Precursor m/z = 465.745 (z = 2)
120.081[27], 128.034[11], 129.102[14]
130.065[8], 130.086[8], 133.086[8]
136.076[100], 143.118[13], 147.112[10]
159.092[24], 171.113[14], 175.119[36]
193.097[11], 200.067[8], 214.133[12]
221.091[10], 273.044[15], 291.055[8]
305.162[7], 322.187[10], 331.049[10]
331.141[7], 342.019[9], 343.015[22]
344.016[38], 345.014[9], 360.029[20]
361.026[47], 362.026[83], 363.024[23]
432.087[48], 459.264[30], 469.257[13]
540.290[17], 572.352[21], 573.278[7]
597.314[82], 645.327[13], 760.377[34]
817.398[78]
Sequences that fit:
  LGYGAFFR: 99%
PTMs: none; Chemical formula: C46H63N11O10; Theoretical neutral mass: 929.4759 Da; Matched intensity: 47%; Bonds covered: 7 of 7; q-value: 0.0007; Order not fixed by the main ion series: none
Ions assigned: imm(Y) 136.076, y5 597.314, y7 817.398, y1 175.119, y6 760.377, imm(F) 120.081, y4 540.290, b2 171.113, y3 469.257, a2 143.118, internal GY-CO 193.097, internal GY 221.091, y2 322.187, y2-NH3 305.162

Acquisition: Digestion enzyme: trypsin. The spectra come from Q Exactive HF, and fragmentation was by HCD.